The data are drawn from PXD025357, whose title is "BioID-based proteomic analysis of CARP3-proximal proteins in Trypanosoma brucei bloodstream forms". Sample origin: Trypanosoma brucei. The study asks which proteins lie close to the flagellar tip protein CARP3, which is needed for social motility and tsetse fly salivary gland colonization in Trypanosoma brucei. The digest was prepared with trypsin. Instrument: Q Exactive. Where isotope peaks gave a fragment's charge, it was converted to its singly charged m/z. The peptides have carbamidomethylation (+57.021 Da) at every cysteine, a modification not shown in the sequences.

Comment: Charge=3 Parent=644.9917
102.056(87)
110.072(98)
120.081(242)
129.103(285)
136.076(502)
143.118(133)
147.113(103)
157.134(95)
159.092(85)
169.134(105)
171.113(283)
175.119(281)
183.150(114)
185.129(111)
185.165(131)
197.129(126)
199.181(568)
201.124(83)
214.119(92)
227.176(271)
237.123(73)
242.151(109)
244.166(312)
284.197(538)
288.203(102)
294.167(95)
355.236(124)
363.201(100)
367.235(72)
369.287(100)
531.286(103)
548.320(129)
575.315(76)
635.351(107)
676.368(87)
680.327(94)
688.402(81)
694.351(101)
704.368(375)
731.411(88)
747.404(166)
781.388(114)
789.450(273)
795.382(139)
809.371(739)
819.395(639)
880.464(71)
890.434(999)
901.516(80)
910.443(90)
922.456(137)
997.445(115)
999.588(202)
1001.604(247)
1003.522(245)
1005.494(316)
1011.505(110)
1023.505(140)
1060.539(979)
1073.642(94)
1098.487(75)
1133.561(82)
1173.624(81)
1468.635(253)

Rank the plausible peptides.
RHPTMGEITYAGDFIPK
Reliability: 99%

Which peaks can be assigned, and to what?
102.056 E immonium, 110.072 H immonium, 120.081 F immonium, 129.103 y1-H2O, 136.076 Y immonium, 147.113 y1, 244.166 y2, 294.167 b2, 676.368 y6, 680.327 b6, 747.404 y7, 809.371 b7, 922.456 b8, 1005.494 b9-H2O, 1023.505 b9

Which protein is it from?
SET domain-containing protein (Tb09.211.1620, Q38DZ4), residues 424 to 440.

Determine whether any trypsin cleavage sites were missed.
Missed sites: 1, after R1.

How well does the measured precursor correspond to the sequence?
We calculate m/z 644.9927, so the error is -1.6 ppm.

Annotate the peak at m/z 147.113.
m/z 147.113 is assigned as y1, that is, the last residue (K), charge 1+.